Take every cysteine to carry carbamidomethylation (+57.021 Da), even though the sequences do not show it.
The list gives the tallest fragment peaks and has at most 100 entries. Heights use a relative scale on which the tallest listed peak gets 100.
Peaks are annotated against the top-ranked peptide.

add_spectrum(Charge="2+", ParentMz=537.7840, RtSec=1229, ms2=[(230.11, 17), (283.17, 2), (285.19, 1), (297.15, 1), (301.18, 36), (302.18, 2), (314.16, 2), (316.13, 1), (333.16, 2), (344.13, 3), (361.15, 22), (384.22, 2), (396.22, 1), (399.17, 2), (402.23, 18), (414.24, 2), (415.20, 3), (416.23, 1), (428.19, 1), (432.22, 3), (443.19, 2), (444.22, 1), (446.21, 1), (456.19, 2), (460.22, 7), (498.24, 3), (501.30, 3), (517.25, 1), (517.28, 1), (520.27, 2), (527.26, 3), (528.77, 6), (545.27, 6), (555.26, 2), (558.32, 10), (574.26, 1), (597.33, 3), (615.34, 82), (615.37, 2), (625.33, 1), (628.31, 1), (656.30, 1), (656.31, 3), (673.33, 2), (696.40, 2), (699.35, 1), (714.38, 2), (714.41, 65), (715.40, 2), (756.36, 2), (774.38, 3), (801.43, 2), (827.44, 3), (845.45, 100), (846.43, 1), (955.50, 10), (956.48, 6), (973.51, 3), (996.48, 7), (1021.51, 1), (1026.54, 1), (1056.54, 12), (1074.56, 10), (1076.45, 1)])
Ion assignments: 230.11 b2 | 283.17 y3-18 | 301.18 y3 | 333.16 a3 | 344.13 b3-17 | 361.15 b3 | 384.22 y4-18 | 402.23 y4 | 432.22 a4 | 443.19 b4-17 | 460.22 b4 | 501.30 y5 | 517.25 b5 | 528.77 p-18(2+) | 558.32 y6 | 574.26 b6 | 597.33 y7-18 | 615.34 y7 | 656.30 b7-17 | 673.33 b7 | 696.40 y8-18 | 714.41 y8 | 756.36 b8-18 | 774.38 b8 | 827.44 y9-18 | 845.45 y9 | 955.50 y10-18 | 956.48 y10-17 | 973.51 y10 | 1074.56 p
Candidate sequences:
1. TQMVGGVTPGK	99%
Modified residues: none | Elemental formula: C45H79N13O15S | Precursor mass error: -0.4 ppm | Cleavages seen: 8 of 10 | Species: Caulobacter vibrioides | Order taken from the database: P9-K11

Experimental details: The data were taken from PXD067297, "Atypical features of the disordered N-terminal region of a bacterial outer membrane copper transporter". The sample derives from Caulobacter vibrioides NA1000. Sample conditions: strain: NA1000; medium: PYE. For digestion, trypsin was used. Mass spectrometer used: timsTOF Pro.